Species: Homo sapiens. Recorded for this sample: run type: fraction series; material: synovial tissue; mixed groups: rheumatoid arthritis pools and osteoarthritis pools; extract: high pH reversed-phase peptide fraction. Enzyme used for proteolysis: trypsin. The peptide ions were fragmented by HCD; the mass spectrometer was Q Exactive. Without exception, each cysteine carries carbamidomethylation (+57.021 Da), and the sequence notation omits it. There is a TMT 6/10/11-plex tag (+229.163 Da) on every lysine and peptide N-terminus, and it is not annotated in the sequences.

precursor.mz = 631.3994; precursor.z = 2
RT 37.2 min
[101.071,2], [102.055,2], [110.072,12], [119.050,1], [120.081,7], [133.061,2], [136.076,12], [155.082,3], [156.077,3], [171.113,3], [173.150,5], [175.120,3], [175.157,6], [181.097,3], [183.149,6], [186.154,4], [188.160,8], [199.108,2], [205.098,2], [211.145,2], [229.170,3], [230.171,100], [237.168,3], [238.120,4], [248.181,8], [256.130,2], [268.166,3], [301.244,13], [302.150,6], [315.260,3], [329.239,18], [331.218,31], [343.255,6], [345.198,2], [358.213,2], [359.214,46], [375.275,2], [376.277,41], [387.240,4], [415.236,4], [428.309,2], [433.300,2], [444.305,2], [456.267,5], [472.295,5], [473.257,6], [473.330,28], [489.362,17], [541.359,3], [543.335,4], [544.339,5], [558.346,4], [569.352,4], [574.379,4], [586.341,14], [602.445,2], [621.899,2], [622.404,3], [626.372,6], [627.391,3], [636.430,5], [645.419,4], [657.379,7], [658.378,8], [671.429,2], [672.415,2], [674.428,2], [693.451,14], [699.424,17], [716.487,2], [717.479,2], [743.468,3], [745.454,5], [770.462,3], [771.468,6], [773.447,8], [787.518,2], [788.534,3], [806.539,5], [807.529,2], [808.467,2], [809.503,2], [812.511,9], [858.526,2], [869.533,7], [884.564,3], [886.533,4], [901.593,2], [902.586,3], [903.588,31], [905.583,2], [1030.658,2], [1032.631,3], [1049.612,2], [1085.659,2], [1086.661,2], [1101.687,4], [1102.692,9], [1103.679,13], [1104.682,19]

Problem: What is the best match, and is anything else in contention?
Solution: EPLGFIK (almost certain, 99%)

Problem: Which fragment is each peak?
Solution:
102.055	E immonium
120.081	F immonium
230.171	intact tag
268.166	PLG internal
331.218	a1+
359.214	b1+
376.277	y1+
415.236	PLGF internal
456.267	b2+
489.362	y2+
541.359	a3+
569.352	b3+
626.372	b4+
636.430	y3+
693.451	y4+
773.447	b5+
806.539	y5+
858.526	a6+
886.533	b6+
903.588	y6+

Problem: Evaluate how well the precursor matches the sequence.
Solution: The calculated m/z is 631.3997, so the error is -0.4 ppm.